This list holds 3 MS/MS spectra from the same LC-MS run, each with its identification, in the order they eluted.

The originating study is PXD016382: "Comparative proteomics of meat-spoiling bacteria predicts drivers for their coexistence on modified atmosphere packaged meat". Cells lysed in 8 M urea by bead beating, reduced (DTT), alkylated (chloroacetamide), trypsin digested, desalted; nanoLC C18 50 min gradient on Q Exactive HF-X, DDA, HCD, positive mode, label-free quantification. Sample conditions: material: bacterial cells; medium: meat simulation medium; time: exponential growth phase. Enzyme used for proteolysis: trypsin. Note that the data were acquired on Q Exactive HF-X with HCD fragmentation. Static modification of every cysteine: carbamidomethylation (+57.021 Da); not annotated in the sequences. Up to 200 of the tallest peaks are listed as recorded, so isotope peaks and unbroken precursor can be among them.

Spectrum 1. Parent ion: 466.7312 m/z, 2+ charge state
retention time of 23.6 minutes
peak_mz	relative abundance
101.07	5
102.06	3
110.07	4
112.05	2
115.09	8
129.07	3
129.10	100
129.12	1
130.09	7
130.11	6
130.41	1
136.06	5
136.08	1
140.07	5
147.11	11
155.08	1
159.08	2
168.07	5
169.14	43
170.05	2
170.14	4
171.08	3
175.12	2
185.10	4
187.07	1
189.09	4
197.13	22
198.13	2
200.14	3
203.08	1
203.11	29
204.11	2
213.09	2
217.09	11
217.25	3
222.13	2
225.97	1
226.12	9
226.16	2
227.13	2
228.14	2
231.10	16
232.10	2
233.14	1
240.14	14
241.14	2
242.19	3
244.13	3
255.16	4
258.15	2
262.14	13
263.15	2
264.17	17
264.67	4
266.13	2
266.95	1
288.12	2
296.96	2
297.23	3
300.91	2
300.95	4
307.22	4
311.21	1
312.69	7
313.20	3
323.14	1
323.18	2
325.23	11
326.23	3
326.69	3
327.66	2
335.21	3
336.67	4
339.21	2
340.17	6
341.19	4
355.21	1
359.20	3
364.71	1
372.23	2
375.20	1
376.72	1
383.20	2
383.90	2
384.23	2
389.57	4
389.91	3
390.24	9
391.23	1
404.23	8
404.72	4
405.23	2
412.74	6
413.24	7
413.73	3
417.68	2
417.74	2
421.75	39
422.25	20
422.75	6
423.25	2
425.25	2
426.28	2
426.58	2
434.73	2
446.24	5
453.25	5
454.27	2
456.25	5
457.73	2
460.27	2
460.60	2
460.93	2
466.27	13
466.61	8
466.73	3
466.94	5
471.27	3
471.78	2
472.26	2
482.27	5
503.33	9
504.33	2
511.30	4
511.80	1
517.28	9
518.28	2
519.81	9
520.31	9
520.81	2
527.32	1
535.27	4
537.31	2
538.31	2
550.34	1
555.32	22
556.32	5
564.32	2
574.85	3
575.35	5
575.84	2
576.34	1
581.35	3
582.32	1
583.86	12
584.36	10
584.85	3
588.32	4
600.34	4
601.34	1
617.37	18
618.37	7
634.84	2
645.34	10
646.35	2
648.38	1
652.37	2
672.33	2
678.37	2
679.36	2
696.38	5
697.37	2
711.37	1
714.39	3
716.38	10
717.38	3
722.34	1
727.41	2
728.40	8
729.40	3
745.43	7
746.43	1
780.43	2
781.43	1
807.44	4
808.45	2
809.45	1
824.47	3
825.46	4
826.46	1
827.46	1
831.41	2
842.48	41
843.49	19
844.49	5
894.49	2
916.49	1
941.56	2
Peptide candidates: {"TDAGAAAAER": "90%"}
Mass error: +12.8 ppm; Bonds covered: 8 of 9; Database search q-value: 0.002; Observed mass: 931.448 Da; Peptide ends: one end was not made by the enzyme
Matched peaks: 175.12 -> y1; 375.20 -> y3; 446.24 -> y4; 517.28 -> y5; 588.32 -> y6; 645.34 -> y7; 323.18 -> y7++; 716.38 -> y8; 831.41 -> y9; 217.09 -> b2; 288.12 -> b3; 189.09 -> a2; 457.73 -> precursor-H2O++; 466.73 -> precursor++; 102.06 -> imm(E); 518.28 -> y5 M+1; 646.35 -> y7 M+1; 717.38 -> y8 M+1

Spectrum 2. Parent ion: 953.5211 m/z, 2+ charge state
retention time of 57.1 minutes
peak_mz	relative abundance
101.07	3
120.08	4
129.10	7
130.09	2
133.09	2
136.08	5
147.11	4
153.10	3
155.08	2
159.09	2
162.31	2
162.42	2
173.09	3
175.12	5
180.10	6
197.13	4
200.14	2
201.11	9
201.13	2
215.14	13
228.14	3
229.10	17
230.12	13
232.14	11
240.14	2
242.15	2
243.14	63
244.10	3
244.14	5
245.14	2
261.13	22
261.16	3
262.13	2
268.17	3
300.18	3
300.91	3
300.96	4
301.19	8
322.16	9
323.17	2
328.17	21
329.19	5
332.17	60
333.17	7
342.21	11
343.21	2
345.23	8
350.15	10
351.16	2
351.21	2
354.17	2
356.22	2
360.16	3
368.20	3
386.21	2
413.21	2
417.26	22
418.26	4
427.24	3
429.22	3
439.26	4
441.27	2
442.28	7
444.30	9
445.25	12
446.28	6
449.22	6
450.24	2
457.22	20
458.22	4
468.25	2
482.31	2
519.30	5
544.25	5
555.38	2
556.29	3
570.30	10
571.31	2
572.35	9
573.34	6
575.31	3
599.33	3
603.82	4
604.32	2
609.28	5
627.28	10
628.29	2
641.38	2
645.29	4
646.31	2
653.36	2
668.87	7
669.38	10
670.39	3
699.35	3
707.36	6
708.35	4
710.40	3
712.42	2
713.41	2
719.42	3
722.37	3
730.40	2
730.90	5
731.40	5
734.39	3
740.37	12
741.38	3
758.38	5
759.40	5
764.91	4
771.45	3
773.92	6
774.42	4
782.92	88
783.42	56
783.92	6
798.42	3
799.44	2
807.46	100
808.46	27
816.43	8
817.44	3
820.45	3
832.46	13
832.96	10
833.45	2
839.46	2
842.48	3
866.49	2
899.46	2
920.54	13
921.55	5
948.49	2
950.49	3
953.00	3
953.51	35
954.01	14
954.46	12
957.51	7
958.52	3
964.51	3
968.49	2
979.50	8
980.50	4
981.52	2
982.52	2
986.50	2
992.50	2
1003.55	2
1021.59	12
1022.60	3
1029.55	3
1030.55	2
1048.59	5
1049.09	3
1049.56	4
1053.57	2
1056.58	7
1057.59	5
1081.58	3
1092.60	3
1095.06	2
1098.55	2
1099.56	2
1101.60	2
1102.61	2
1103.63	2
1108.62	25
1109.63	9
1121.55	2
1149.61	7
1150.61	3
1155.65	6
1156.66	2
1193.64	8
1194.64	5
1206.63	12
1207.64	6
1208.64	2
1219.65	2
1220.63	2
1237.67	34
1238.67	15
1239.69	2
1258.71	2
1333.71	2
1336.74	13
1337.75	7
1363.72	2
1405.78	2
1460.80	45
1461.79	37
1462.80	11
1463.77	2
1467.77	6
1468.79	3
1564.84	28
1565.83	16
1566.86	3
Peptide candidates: {"IEVPMVESTIPHEVIGR": "99%"}
Mass error: +12.9 ppm; Bonds covered: 15 of 16; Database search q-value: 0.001; Observed mass: 1905.028 Da; Peptide ends: one end was not made by the enzyme
Matched peaks: 175.12 -> y1; 232.14 -> y2; 345.23 -> y3; 444.30 -> y4; 573.34 -> y5; 710.40 -> y6; 807.46 -> y7; 920.54 -> y8; 1021.59 -> y9; 1108.62 -> y10; 1237.67 -> y11; 1336.74 -> y12; 668.87 -> y12++; 1467.77 -> y13; 734.39 -> y13++; 1564.84 -> y14; 782.92 -> y14++; 832.46 -> y15++; 243.14 -> b2; 342.21 -> b3; 439.26 -> b4; 570.30 -> b5; 669.38 -> b6; 798.42 -> b7; 986.50 -> b9; 1333.71 -> b12; 1219.65 -> y11-H2O; 773.92 -> y14-H2O++; 968.49 -> b9-H2O; 1081.58 -> b10-H2O; 215.14 -> a2; 953.51 -> precursor++; 197.13 -> internal VP; 201.11 -> internal PM-CO; 229.10 -> internal PM; 328.17 -> internal VPM; 360.16 -> internal MVE; 427.24 -> internal VPMV; 457.22 -> internal EVPM; 544.25 -> internal PMVES; 244.14 -> b2 M+1; 458.22 -> internal EVPM M+1; 774.42 -> y14-H2O++ M+1; 783.42 -> y14++ M+1; 783.92 -> y14++ M+2; 808.46 -> y7 M+1; 832.96 -> y15++ M+1; 921.55 -> y8 M+1; 954.01 -> precursor++ M+1; 1022.60 -> y9 M+1; 1109.63 -> y10 M+1; 1238.67 -> y11 M+1; 1239.69 -> y11 M+2; 1337.75 -> y12 M+1; 1565.83 -> y14 M+1

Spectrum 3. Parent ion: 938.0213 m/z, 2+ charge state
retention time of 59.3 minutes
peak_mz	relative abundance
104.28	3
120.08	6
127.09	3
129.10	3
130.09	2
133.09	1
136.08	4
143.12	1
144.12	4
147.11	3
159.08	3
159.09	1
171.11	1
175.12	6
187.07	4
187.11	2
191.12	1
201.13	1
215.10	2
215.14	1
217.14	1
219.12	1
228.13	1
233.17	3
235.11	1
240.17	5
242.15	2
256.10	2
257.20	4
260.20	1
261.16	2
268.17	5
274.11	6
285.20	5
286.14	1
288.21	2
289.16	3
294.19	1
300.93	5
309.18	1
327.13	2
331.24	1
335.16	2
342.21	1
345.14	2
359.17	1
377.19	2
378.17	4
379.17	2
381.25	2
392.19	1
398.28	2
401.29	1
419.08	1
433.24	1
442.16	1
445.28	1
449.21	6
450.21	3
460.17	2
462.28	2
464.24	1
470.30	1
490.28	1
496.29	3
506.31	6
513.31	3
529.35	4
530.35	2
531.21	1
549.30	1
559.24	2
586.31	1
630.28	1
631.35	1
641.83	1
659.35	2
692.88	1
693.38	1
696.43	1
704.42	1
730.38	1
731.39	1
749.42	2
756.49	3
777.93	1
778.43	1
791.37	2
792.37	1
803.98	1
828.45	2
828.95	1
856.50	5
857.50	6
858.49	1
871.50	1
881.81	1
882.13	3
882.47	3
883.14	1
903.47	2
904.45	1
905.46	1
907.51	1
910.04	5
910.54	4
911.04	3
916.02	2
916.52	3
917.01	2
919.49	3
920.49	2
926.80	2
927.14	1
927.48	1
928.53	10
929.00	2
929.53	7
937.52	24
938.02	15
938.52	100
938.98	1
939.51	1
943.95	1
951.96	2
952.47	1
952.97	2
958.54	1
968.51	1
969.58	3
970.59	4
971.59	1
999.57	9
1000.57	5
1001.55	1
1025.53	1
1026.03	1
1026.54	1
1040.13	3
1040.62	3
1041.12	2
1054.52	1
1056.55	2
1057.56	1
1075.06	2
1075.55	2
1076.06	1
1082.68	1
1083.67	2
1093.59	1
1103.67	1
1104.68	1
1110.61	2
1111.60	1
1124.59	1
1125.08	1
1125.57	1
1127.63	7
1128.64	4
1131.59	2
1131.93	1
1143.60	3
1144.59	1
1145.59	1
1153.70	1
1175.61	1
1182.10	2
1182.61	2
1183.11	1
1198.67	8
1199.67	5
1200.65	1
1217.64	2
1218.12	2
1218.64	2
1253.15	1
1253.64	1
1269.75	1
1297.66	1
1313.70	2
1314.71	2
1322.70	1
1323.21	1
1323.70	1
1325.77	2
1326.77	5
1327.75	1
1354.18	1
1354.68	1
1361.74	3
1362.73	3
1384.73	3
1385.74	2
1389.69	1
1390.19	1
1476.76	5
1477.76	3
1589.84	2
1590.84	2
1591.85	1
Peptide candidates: {"DVYAVGDAILPLNVASQK at M+2": "90%"}
Bonds covered: 10 of 17; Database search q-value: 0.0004; Observed mass: 1874.028 Da (M+2 peak)
Matched peaks: 147.11 -> y1; 433.24 -> y4; 856.50 -> y8; 969.58 -> y9; 1082.68 -> y10; 1153.70 -> y11; 1325.77 -> y13; 215.10 -> b2; 378.17 -> b3; 449.21 -> b4; 791.37 -> b8; 904.45 -> b9; 129.10 -> y1-H2O; 130.09 -> y1-NH3; 187.11 -> a2; 136.08 -> imm(Y); 379.17 -> b3 M+1; 450.21 -> b4 M+1; 792.37 -> b8 M+1; 857.50 -> y8 M+1; 970.59 -> y9 M+1; 971.59 -> y9 M+2; 1326.77 -> y13 M+1